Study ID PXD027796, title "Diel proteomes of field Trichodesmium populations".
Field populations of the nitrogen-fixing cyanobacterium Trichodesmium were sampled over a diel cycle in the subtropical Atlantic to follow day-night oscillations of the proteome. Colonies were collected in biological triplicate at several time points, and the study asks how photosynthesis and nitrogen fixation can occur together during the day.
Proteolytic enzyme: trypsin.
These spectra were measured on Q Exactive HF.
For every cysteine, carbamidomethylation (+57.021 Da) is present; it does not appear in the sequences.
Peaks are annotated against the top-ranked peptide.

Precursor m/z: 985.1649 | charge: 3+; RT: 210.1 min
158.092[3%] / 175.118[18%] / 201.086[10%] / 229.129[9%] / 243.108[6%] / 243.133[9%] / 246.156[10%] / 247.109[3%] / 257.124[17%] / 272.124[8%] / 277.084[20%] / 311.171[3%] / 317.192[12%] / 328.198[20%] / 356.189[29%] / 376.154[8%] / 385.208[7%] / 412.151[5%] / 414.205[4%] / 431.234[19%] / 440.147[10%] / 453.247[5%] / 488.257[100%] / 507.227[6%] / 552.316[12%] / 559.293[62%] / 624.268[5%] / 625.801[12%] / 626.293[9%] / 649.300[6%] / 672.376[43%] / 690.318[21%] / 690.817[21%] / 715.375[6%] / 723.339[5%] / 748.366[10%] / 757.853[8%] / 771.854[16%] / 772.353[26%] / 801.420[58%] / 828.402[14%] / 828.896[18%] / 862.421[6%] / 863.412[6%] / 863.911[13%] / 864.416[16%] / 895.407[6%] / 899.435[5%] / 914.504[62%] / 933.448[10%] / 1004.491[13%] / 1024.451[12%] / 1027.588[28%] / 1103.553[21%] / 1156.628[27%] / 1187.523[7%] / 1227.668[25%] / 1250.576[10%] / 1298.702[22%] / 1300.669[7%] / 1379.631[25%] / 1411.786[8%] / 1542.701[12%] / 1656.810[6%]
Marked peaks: 175.118 (y1), 246.156 (y2), 317.192 (y3), 431.234 (y4), 488.257 (y5), 559.293 (y6), 672.376 (y7), 801.420 (y8), 914.504 (y9), 1027.588 (y10), 1156.628 (y11), 1227.668 (y12), 1298.702 (y13), 1411.786 (y14), 356.189 (b5), 453.247 (b6), 552.316 (b7), 715.375 (b8), 933.448 (b10), 1004.491 (b11), 1103.553 (b12), 1379.631 (b14), 1542.701 (b15), 158.092 (y1-17), 229.129 (y2-17), 414.205 (y4-17), 328.198 (a5), 201.086 (internal AE), 243.108 (internal AGN), 243.133 (internal EI), 247.109 (internal VM[Oxidation]), 257.124 (internal NAA), 272.124 (internal AAE), 277.084 (internal M[Oxidation]E), 376.154 (internal VM[Oxidation]E), 385.208 (internal LAAE), 440.147 (internal M[Oxidation]EY), 507.227 (internal PVYM[Oxidation]), 649.300 (internal PVYM[Oxidation]AA)
Suggested sequence: VGAGAPVYM[Oxidation]AAVM[Oxidation]EYLAAEILELAGNAAR, 99%
Modifications: oxidation on M9 and oxidation on M13 | Formula: C130H209N33O41S2 | Theoretical neutral mass: 2952.4725 Da | Mass error: +0.1 ppm | Explained intensity: 74% | Cleavages seen: 22 of 28 | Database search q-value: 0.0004